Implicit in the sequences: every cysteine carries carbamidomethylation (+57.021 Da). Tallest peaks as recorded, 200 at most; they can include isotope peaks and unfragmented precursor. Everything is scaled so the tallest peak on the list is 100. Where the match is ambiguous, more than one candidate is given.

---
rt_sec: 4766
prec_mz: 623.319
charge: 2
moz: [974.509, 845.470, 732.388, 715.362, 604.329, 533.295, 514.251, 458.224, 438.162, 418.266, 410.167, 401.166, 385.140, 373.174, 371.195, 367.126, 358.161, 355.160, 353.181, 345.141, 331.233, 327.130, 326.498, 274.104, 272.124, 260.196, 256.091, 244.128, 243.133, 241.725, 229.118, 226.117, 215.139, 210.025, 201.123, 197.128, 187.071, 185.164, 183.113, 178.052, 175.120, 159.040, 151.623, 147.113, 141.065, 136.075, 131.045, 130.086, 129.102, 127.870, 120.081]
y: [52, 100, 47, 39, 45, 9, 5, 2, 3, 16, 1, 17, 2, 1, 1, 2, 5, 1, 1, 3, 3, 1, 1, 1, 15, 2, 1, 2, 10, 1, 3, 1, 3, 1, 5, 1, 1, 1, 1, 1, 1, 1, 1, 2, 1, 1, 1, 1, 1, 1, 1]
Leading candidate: (carb)-DLELQADSAIK, 85% / other, 15%
Theoretical neutral mass: 1244.6248 Da | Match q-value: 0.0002 | Protein: Myosin-11 (MYH11, P35749) | Location: 1628-1638 | Species: Homo sapiens | Neutral mass: 1244.623 Da
Peak labels:
129.102	y1-H2O
130.086	y1-NH3
131.045	a1
147.113	y1
159.040	b1
187.071	int AD
215.139	int LE-CO
243.133	int LE
244.128	a2
256.091	int ADS-H2O
260.196	y2
272.124	b2
274.104	int ADS
331.233	y3
345.141	int ADSA
353.181	int ELQ-H2O
371.195	int ELQ
373.174	a3
401.166	b3
418.266	y4
514.251	b4
533.295	y5
604.329	y6
715.362	y7-NH3
732.388	y7
845.470	y8
974.509	y9

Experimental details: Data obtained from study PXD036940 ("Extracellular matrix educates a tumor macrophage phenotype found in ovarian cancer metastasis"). Sampled organism(s): Homo sapiens. Experimental condition: clinical group: ovarian cancer metastasis; extract: ECM enrichment, urea solubilization, trypsin digest. Proteolysis: trypsin. Tandem mass spectra were obtained on Q Exactive.